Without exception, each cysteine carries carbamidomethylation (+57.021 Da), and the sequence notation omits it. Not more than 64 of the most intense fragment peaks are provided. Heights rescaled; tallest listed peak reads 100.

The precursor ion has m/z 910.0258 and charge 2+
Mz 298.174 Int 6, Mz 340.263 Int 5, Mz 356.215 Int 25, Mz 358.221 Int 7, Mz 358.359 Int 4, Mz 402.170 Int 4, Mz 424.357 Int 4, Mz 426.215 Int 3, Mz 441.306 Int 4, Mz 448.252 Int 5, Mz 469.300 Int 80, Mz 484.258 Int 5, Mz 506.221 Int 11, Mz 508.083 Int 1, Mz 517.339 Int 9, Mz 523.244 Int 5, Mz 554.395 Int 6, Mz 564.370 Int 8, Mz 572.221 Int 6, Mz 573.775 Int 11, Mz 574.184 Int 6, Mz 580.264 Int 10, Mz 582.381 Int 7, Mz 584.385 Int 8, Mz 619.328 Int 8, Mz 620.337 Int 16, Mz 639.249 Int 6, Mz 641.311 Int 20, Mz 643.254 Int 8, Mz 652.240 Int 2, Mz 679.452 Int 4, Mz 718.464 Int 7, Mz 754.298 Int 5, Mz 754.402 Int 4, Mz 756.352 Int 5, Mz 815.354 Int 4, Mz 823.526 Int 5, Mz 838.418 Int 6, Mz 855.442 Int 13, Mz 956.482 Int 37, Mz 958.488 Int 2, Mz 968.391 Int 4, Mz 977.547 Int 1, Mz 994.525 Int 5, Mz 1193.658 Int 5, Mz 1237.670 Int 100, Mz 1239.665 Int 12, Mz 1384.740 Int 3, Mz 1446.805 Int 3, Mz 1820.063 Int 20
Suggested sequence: ILELLPALTTLTNHNR (99%)
Modifications: none; Theoretical neutral mass: 1818.0363 Da; Mass error: +0.4 ppm; Cleavages seen: 9 of 15; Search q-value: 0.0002; Source protein: Fibrillin-1 (FBN1, P35555); Protein positions: 2777-2792; Organism: Homo sapiens; Neutral mass: 1818.037 Da
Peak labels:
426.215 y(3)
641.311 y(5)
754.402 y(6)
855.442 y(7)
956.482 y(8)
1237.670 y(11)
619.328 y(11)^2+
356.215 b(3)
469.300 b(4)
582.381 b(5)
679.452 b(6)
523.244 y(4)-17
838.418 y(7)-17
1446.805 y(13)-17
564.370 b(5)-18
441.306 a(4)

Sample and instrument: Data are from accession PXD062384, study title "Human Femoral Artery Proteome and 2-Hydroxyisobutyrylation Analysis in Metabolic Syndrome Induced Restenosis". The sample was obtained from Homo sapiens. Proteins were subjected to digestion with trypsin. The mass spectrometer used for acquisition was timsTOF Pro. These are deconvoluted peaks, so an ion of higher charge, the precursor included, can appear at its 1+ m/z.